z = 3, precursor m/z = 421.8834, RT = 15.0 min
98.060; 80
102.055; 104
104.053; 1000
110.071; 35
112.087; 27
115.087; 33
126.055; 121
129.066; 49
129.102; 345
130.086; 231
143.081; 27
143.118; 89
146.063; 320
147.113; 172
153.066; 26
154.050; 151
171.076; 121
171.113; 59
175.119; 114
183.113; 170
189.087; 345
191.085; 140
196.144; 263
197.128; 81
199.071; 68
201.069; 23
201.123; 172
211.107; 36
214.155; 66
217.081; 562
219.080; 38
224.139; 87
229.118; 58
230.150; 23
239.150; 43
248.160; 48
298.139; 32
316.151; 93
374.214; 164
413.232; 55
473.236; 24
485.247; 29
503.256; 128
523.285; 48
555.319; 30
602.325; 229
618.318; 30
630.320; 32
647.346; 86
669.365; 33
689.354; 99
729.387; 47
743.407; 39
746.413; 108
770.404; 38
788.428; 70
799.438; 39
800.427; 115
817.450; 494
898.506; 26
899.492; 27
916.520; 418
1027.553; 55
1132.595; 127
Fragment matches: 147.11 (y1) | 248.16 (y2) | 647.35 (y5) | 746.41 (y6) | 817.45 (y7) | 916.52 (y8) | 523.29 (y9 2+) | 1132.60 (y10) | 219.08 (b2) | 129.10 (y1-H2O) | 130.09 (y1-NH3) | 230.15 (y2-H2O) | 473.24 (y4-H2O) | 630.32 (y5-NH3) | 729.39 (y6-NH3) | 799.44 (y7-H2O) | 800.43 (y7-NH3) | 898.51 (y8-H2O) | 899.49 (y8-NH3) | 1027.55 (y9-H2O) | 201.07 (b2-H2O) | 191.09 (a2) | 143.12 (int VA-CO) | 171.11 (int VA) | 189.09 (int SE-CO) | 199.07 (int SE-H2O) | 201.12 (int EV-CO) | 211.11 (int EV-H2O) | 217.08 (int SE) | 229.12 (int EV) | 298.14 (int SEV-H2O) | 316.15 (int SEV) | 102.06 (imm E) | 104.05 (imm M) | 112.09 (imm R-NH3)
Peptide: MSEVAVRENTK [99%]
Mods: none
Elemental formula: C51H90N16O19S
Calculated mass: 1262.6289 Da
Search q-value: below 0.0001
Precursor neutral mass: 1262.628 Da

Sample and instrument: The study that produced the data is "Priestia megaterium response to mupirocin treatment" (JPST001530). In terms of species, the sample is from Priestia megaterium NBRC 15308 = ATCC 14581. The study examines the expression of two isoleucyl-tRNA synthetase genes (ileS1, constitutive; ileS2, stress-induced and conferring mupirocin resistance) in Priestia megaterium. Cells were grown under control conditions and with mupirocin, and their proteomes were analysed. Sample details: strain: NBRC 15308 (ATCC 14581). Peptides were generated by digestion with trypsin. Data acquired on Q Exactive.